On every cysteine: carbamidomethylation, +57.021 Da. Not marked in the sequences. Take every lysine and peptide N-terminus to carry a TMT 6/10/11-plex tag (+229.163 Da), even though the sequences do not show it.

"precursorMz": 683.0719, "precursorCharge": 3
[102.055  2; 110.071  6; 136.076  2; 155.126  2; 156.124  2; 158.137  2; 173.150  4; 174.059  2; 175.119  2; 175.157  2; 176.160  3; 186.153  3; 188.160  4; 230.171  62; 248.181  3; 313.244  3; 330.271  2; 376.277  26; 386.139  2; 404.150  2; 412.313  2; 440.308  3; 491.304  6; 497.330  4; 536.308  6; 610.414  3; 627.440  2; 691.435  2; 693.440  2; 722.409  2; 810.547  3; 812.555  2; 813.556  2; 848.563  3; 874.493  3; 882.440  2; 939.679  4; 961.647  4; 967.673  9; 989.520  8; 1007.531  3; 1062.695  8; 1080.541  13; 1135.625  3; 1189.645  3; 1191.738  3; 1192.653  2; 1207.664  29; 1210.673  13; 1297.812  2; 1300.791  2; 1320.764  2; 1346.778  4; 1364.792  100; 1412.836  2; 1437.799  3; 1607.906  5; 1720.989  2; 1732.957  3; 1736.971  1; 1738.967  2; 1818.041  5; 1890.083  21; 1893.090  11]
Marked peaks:
230.17 whole tag
376.28 y1
1080.54 y7
967.67 b5
536.31 y2
1607.91 y10
497.33 b3
939.68 a5
440.31 b2
1437.80 y8
610.41 b4
1412.84 b9
722.41 y4
412.31 a2
882.44 y5
1720.99 y11
Possible sequences:
1. PLGLKPTCSVCK, probability 0.99
Matched intensity: 33% | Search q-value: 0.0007 | Protein: GATA zinc finger domain-containing protein 1 (GATAD1, Q8WUU5) | Measured neutral mass: 2046.194 Da

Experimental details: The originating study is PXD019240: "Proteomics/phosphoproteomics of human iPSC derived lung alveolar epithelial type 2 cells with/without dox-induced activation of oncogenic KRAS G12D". Organism: Homo sapiens. Experimental condition: strain: iPSC line with NKX2-1 GFP and SFTPC tdTomato reporters; material: iPSC-derived alveolar epithelial type 2 cells; genotype: doxycycline-inducible KRAS G12D in AAVS1; extract: whole proteome; tmt mix: doxycycline vs vehicle. The sample was digested using trypsin. For these measurements the instrument was Q Exactive HF-X. Fragments with a clear isotope pattern were recalculated as singly charged ions.